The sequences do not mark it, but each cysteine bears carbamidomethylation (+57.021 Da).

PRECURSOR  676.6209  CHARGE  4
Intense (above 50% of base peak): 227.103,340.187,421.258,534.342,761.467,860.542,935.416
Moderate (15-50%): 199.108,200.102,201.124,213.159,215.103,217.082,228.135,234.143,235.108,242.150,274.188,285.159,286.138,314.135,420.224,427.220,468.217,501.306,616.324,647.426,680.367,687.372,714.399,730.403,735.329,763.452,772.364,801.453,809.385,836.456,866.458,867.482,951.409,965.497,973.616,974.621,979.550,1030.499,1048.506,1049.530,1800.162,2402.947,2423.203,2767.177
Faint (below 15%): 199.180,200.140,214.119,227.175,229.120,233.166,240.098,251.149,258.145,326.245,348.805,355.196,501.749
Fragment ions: 274.188 is y2 +VR; 421.258 is y3 +F; 534.342 is y4 +L; 647.426 is y5 +L; 761.467 is y6 +N; 860.542 is y7 +V; 973.616 is y8 +L; 772.364 is b7; 935.416 is b8 +Y; 468.217 is b8^2; 1048.506 is b9 +L; 809.385 is b14^2; 1030.499 is b9-H2O; 314.135 is internal-SPE; 326.245 is internal-LLV; 340.187 is internal-PEL; 427.220 is internal-SPEL; 974.621 is y8 M+1
Suggested sequence: LTHFSADYLQQSPELLVNLLFVR
Posterior probability: 0.99
Other contenders: none found
Calculated monoisotopic mass: 2702.4432 Da; Mass error: +4.2 ppm; Share of listed intensity explained: 45%; Neutral mass: 2702.454 Da; Order not fixed by the main ion series: L1-D7, Q10-E14, V22-R23

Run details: Enzymatic digestion was performed using trypsin. How were the ions fragmented? By HCD.